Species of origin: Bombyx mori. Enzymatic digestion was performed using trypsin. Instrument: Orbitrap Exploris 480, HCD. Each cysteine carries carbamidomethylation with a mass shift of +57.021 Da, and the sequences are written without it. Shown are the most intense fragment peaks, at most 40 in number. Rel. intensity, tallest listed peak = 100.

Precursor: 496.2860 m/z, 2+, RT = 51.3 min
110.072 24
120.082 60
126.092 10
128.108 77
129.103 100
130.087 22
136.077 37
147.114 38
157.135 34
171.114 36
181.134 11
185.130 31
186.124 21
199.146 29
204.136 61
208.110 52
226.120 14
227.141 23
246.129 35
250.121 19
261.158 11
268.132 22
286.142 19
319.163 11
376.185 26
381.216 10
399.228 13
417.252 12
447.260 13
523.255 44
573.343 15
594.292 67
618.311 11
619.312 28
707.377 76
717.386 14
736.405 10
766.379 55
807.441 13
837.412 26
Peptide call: LAAYGVGVNK
Probability: 0.99
Modified residues: none; Precursor mass error: +7.7 ppm; Source protein: DICER-2 (Dicer-2, D7UT11); Location: 1651-1660; Species: Bombyx mori; Stretches of unproven order: L1-A2, G5-V6, G7-V8
Fragment ions:
* 129.10 = y1-18
* 147.11 = y1
* 136.08 = imm(Y)
* 157.14 = a2
* 185.13 = b2
* 130.09 = y1-17
* 573.34 = y6
* 807.44 = y8
* 417.25 = y4
* 261.16 = y2
* 736.41 = y7